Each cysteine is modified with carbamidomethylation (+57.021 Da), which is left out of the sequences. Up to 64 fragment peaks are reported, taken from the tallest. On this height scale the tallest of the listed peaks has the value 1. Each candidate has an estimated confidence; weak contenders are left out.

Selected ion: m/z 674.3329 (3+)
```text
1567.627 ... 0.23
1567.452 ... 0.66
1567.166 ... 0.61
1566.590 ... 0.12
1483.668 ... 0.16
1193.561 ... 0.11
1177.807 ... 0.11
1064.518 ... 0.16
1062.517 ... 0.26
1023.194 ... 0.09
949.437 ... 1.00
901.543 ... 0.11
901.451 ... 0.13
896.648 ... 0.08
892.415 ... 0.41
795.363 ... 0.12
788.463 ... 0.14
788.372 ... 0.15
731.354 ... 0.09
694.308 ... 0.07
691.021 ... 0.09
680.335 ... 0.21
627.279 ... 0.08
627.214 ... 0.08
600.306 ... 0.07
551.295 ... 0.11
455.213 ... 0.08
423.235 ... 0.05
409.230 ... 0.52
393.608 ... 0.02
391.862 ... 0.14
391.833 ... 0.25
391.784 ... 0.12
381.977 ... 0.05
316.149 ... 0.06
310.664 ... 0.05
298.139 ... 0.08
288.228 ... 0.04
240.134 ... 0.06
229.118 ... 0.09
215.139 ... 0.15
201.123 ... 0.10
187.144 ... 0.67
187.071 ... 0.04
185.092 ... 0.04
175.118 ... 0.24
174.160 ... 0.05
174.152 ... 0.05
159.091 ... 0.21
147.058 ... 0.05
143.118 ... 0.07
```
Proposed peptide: VEFGPNLAMLGPDEQFTR
Reliability: very high
Also possible: none found
PTMs: none; Calculated monoisotopic mass: 2019.9724 Da; Share of listed intensity explained: 32%; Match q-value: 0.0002; Observed mass: 2019.977 Da
Interpreted peaks: y1 (175.118) | a2 (201.123) | b2 (229.118) | y3 (423.235) | y4 (551.295) | b6-NH3 (627.279) | y5 (680.335) | y6 (795.363) | y7 (892.415) | y8 (949.437) | y9 (1062.517) | y10 (1193.561)

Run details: Derived from Schistosoma mansoni. Sample details: material: esophageal fragment of adult worm; time: adult, 45 days after mouse infection. The digest was prepared with trypsin. Instrument of acquisition: Q Exactive HF.